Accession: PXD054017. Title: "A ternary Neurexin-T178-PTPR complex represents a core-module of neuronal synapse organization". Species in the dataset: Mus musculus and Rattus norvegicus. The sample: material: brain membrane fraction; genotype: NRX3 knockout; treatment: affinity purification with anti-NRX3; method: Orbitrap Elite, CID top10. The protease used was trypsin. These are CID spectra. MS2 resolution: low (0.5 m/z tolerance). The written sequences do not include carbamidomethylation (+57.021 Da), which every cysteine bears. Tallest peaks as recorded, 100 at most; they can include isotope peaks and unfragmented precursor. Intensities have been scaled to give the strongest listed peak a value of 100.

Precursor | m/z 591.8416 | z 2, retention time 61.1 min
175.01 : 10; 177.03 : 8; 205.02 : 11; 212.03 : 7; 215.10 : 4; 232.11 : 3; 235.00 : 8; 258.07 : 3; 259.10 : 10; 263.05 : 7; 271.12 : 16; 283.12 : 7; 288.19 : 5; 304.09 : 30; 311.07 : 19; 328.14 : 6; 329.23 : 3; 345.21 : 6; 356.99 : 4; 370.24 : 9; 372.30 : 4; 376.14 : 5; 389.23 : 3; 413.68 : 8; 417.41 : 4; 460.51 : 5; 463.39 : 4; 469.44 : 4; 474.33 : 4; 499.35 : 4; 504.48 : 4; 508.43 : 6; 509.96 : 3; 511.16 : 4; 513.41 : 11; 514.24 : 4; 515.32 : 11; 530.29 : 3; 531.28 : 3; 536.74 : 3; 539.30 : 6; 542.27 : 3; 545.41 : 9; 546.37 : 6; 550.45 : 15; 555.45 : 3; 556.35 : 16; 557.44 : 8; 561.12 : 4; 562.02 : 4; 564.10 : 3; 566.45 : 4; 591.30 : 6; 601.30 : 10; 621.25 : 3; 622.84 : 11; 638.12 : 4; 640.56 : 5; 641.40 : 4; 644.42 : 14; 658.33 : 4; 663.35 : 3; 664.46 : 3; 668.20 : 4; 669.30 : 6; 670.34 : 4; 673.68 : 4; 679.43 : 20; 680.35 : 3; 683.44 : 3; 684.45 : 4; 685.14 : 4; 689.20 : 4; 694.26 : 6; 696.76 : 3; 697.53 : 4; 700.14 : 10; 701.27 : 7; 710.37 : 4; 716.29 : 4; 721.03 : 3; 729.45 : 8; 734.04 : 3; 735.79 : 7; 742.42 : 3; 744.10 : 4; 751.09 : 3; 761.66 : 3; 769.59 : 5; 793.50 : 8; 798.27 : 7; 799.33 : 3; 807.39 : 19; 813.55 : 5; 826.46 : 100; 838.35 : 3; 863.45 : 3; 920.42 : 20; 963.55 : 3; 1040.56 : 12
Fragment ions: 258.07 b3, 413.68 y8(2+), 474.33 y4, 545.41 y5, 556.35 y11(2+), 658.33 y6, 729.45 y7, 826.46 y8, 1040.56 y10
Candidate: AAS[Formyl]VPALADLVK
Posterior probability: 85%
Alternatives: [Formyl]-AASVPALADLVK 5%
Elemental formula: C53H91N13O17; Monoisotopic mass: 1181.6656 Da; Error: +2.6 ppm; Share of listed intensity explained: 22%; Cleavages seen: 8 of 11; Order not shown by the fragments: D9-K12